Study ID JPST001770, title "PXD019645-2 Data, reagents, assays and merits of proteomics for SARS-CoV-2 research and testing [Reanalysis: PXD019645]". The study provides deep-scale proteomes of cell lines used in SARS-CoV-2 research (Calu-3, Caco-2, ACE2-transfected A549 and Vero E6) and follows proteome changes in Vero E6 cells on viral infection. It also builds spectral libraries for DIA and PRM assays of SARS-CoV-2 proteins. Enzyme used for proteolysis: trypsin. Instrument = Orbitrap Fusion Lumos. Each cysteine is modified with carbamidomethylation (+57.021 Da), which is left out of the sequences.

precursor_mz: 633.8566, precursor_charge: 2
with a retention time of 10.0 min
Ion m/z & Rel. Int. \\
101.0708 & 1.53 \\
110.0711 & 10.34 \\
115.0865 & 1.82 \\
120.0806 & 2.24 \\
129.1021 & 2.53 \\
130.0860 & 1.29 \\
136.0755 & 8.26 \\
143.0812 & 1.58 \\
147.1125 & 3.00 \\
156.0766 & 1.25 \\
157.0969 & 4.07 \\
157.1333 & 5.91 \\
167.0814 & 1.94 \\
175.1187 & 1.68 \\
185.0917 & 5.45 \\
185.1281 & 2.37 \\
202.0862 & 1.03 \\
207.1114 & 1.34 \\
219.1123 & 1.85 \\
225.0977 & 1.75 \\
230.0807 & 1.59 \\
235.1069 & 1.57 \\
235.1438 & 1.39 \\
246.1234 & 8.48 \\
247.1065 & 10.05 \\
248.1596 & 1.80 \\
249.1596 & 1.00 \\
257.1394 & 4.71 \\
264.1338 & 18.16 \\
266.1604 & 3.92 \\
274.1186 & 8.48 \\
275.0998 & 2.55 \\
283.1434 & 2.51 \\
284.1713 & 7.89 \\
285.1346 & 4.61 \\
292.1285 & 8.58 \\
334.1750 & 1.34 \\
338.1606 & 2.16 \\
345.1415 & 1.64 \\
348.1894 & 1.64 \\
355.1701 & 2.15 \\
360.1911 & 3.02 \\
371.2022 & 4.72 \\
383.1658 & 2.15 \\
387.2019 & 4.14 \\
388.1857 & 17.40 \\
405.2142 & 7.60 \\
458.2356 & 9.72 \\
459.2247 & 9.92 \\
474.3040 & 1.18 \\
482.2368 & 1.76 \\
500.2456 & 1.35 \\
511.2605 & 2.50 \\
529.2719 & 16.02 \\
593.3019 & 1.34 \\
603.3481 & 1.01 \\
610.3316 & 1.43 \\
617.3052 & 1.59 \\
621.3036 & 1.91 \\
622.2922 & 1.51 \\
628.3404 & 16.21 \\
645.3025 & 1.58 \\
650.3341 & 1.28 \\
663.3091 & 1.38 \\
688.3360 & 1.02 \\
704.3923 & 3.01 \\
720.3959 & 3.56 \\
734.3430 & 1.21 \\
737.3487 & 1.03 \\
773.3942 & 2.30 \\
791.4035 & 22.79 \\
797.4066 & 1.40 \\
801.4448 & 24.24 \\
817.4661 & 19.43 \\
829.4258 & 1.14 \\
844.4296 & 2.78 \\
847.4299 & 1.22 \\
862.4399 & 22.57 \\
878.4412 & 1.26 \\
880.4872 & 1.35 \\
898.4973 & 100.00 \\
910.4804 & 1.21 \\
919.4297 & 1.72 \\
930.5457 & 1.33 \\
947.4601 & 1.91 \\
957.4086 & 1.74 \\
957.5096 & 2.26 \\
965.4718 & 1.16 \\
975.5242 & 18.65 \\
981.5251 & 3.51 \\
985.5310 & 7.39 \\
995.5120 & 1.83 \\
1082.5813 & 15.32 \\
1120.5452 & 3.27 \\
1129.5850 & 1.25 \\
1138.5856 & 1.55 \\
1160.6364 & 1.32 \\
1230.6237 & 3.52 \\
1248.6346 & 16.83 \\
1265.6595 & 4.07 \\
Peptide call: AIPSPPTEVSIR (prob. 0.99)
Mods: none | Formula: C56H95N15O18 | Bonds covered: 8 of 11 | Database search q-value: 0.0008
Peak annotations:
157.1333  a2
175.1187  y1
185.1281  b2
474.3040  y4
603.3481  y5
704.3923  y6
801.4448  y7
880.4872  y8-H2O
898.4973  y8
985.5310  y9
1082.5813  y10